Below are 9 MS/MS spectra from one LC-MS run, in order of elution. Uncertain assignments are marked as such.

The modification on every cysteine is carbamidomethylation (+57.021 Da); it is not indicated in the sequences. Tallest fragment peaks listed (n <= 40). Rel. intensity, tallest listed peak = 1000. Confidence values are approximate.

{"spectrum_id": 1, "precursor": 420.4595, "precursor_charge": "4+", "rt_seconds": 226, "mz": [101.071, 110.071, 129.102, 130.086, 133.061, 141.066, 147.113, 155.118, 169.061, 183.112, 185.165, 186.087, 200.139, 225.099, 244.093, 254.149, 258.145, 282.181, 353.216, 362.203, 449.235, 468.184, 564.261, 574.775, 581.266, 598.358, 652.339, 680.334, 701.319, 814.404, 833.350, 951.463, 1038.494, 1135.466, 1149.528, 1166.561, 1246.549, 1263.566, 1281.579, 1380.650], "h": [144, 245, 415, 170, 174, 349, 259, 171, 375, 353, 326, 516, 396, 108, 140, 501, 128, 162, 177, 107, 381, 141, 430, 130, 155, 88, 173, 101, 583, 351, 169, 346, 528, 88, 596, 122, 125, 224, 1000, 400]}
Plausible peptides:
  ANIVDQSHLHDSSQK	0.99
Calculated mass: 1677.8071 Da
Mass error: +1.1 ppm
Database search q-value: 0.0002
Order taken from the database: A1-N2, S13-Q14
Fragment annotation:
y1 +K	147.11
y3 +SQ	362.20
y4 +S	449.24
y5 +D	564.26
y6 +H	701.32
y7 +L	814.40
y8 +H	951.46
y9 +S	1038.49
y10 +Q	1166.56
y11 +D	1281.58
y12 +V	1380.65
b2 +AN	186.09
y1-H2O	129.10
y1-NH3	130.09
y2-NH3	258.15
y10-NH3	1149.53
y10-H2O++	574.78
y11-H2O	1263.57
b2-NH3	169.06
internal SH	225.10
internal DQ	244.09
internal DQSH	468.18
Q immonium	101.07
H immonium	110.07

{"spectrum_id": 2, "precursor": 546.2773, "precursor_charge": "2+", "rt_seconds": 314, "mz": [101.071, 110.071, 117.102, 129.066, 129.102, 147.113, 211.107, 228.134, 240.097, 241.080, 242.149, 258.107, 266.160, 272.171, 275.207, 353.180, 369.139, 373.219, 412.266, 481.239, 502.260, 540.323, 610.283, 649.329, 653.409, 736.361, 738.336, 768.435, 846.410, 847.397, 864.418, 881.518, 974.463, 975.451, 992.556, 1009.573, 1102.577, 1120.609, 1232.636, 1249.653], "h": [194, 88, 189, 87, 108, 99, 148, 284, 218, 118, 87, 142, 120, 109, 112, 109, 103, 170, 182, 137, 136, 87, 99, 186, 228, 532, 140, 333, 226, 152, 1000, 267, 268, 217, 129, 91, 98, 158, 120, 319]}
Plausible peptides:
  VQQSFETPR	0.99
Calculated mass: 1090.5407 Da
Mass error: -0.6 ppm
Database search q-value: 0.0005
Order taken from the database: V1-Q2, P8-R9
Fragment annotation:
y2 +PR	272.17
y3 +T	373.22
y4 +E	502.26
y5 +F	649.33
y6 +S	736.36
y7 +Q	864.42
b2 +VQ	228.13
y7-H2O	846.41
y7-NH3	847.40
y8-H2O	974.46
y8-NH3	975.45
b2-NH3	211.11
Q immonium	101.07
Likely co-fragmented peptide: QELQEQLDLQHKK [z=3] - y1 147.11, b2 258.11, y2 275.21, y3 412.27, y4 540.32, y5 653.41, y6 768.44, y7 881.52, y8 1009.57

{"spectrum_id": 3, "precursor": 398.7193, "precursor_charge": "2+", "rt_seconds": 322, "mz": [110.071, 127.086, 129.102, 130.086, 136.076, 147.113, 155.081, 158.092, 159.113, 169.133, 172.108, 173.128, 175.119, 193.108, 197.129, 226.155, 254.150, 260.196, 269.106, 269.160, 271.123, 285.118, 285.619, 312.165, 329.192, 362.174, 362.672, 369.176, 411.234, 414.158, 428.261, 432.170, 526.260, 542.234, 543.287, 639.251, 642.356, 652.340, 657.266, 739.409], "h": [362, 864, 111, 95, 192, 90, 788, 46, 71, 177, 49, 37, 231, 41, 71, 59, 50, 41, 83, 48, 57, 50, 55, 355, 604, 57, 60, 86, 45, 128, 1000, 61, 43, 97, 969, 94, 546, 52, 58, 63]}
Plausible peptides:
  GPVDVPGR	0.99
Calculated mass: 795.4239 Da
Mass error: +0.2 ppm
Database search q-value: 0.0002
Order taken from the database: P6-G7
Fragment annotation:
y1 +R	175.12
y3 +PG	329.19
y4 +V	428.26
y5 +D	543.29
y6 +V	642.36
y7 +P	739.41
b2 +GP	155.08
b3 +V	254.15
b4 +D	369.18
y1-NH3	158.09
y3-NH3	312.17
y4-NH3	411.23
y5-NH3	526.26
a2	127.09
a3	226.16
internal PV-CO	169.13
internal PV	197.13

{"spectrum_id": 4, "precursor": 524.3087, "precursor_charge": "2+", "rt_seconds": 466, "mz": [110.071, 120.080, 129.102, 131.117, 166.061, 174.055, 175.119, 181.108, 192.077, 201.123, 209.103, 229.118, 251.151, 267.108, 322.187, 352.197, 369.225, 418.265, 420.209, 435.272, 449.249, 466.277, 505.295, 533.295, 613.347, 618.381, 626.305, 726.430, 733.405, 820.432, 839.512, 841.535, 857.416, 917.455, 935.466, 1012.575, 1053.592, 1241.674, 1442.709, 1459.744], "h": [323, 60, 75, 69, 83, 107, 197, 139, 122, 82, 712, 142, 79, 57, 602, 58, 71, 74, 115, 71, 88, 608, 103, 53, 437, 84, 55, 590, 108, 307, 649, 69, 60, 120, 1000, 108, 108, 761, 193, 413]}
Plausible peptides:
  AHLLFPPPR	0.99
Calculated mass: 1046.6025 Da
Mass error: +0.3 ppm
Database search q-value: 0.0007
Order taken from the database: A1-H2
Fragment annotation:
y1 +R	175.12
y3 +PP	369.23
y4 +P	466.28
y5 +F	613.35
y6 +L	726.43
y7 +L	839.51
b2 +AH	209.10
b3 +L	322.19
b4 +L	435.27
y3-NH3	352.20
y4-NH3	449.25
a2	181.11
internal HL	251.15
H immonium	110.07
F immonium	120.08

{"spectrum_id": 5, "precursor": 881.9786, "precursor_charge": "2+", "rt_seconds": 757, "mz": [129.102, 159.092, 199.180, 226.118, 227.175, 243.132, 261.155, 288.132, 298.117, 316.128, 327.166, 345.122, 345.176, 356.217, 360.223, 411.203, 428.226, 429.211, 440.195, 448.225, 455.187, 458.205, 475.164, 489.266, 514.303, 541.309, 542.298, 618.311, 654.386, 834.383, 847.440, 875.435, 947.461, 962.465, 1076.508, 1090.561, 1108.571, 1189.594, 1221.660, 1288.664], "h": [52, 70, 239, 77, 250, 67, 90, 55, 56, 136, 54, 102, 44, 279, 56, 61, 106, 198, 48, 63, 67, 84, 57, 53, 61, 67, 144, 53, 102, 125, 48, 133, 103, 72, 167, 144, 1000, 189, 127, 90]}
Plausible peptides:
  LIEWLPQNDLLGHSK	0.99
Calculated mass: 1761.9414 Da
Mass error: +0.7 ppm
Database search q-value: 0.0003
Order taken from the database: P6-D9, G12-K15
Fragment annotation:
y4	428.23
y5 +L	541.31
y6 +L	654.39
y10	1108.57
y11 +L	1221.66
b2 +LI	227.18
b3 +E	356.22
b4 +W	542.30
y1-H2O	129.10
y4-NH3	411.20
y10-H2O	1090.56
a2	199.18
a4	514.30
internal PQ	226.12
internal IE	243.13
internal EW-CO	288.13
internal EW-H2O	298.12
internal EW	316.13
internal IEW	429.21
internal PQND	455.19
W immonium	159.09

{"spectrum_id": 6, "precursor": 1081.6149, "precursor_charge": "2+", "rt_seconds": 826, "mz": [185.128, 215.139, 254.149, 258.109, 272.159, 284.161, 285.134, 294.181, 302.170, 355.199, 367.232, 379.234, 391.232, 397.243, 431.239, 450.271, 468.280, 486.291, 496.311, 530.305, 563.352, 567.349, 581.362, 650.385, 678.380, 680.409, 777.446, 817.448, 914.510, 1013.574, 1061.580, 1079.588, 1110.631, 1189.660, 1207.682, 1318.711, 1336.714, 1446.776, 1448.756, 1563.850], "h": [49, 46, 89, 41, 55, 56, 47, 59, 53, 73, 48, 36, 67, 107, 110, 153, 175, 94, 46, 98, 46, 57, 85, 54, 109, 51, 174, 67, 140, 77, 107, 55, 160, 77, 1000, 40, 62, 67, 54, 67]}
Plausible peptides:
  ALSITLVQEPPPVSTVVHFK	0.99
Calculated mass: 2161.2147 Da
Mass error: +0.3 ppm
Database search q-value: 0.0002
Order taken from the database: A1-L2, I4-T5, V7-Q8, P12-V13, S14-V16, F19-K20
Fragment annotation:
y2 +FK	294.18
y3 +H	431.24
y4 +V	530.31
y7 +STV	817.45
y9 +PV	1013.57
y10 +P	1110.63
y11 +P	1207.68
y12 +E	1336.71
y14 +VQ	1563.85
b2 +AL	185.13
b3 +S	272.16
b5 +IT	486.29
y11-H2O	1189.66
y12-H2O	1318.71
y13-H2O	1446.78
b3-H2O	254.15
b4-H2O	367.23
b5-H2O	468.28
b6-H2O	581.36
internal IT	215.14
internal QE	258.11
internal PVS	284.16
internal HF	285.13
internal SIT	302.17
internal PPPV	391.23

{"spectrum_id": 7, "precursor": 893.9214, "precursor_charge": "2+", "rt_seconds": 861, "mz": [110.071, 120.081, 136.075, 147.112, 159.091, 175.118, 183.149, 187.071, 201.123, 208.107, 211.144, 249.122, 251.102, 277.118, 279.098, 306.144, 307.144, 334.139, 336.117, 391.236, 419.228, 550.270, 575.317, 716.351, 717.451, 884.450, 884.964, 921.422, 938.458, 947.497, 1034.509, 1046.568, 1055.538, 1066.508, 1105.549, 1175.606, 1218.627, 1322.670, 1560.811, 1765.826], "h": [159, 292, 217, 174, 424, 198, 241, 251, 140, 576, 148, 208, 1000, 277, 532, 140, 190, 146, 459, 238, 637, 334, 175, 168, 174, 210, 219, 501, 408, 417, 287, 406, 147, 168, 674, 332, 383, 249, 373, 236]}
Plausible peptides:
  DYGEFEVDDGTSVLLK	0.99
Calculated mass: 1785.8309 Da
Mass error: -1.5 ppm
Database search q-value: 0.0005
Order taken from the database: D1-Y2, G10-L15
Fragment annotation:
y1 +K	147.11
y7	717.45
y9 +DD	947.50
y10 +V	1046.57
y11 +E	1175.61
y12 +F	1322.67
b2 +DY	279.10
b3 +G	336.12
a2	251.10
internal GEF	334.14
F immonium	120.08
Y immonium	136.08

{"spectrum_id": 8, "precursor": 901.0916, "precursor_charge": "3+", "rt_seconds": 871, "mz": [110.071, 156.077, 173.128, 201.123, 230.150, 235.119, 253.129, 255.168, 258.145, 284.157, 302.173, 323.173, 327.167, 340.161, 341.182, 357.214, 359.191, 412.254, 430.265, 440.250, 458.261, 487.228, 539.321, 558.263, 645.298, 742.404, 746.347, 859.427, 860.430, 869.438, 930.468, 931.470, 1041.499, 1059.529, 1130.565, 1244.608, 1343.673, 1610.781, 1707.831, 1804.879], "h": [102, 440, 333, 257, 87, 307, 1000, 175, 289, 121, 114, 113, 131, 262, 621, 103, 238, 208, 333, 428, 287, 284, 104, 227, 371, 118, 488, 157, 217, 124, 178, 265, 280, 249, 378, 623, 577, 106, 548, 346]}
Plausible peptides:
  DVM(ox)AGLMYPPPLYDAHELWHAMK	0.30
  DVMAGLM(ox)YPPPLYDAHELWHAMK	0.25
Too few site-determining ions to place the modification firmly.
Fragment annotation (best match):
y13	1610.78
y14 +P	1707.83
y15 +P	1804.88
y4-NH3++	235.12
y17-NH3++	1041.50
H immonium	110.07

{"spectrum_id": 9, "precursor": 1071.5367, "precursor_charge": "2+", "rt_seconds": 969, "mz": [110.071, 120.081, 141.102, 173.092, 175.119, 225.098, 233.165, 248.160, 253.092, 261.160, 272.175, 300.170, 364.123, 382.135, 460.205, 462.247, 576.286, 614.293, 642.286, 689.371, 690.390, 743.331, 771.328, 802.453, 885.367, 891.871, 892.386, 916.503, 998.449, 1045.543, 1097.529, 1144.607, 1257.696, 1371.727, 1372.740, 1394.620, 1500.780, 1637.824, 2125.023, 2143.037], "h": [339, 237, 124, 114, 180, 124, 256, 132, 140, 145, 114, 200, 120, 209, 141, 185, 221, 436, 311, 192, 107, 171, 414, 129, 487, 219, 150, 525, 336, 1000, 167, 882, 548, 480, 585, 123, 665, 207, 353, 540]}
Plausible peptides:
  IFEDHENLVENLLNWTR	0.99
Calculated mass: 2141.0542 Da
Mass error: +2.2 ppm
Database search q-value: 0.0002
Order taken from the database: I1-F2, E3-D4, W15-T16
Fragment annotation:
y1 +R	175.12
y3 +WT	462.25
y4 +N	576.29
y5 +L	689.37
y6 +L	802.45
y7 +N	916.50
y8 +E	1045.54
y9 +V	1144.61
y10 +L	1257.70
y11 +N	1371.73
y12 +E	1500.78
y13 +H	1637.82
b2 +IF	261.16
b5 +EDH	642.29
b6 +E	771.33
b7 +N	885.37
b8 +L	998.45
b9 +V	1097.53
a2	233.17
a5	614.29
a6	743.33
internal DH-CO	225.10
internal DH	253.09
internal EDH-H2O	364.12
internal EDH	382.14
H immonium	110.07
F immonium	120.08
y11 isotope	1372.74

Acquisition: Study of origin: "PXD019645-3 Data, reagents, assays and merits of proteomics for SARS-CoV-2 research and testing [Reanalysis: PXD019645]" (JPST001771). Experimental condition: material: cells. Enzyme used for proteolysis: trypsin. Run on Orbitrap Fusion Lumos.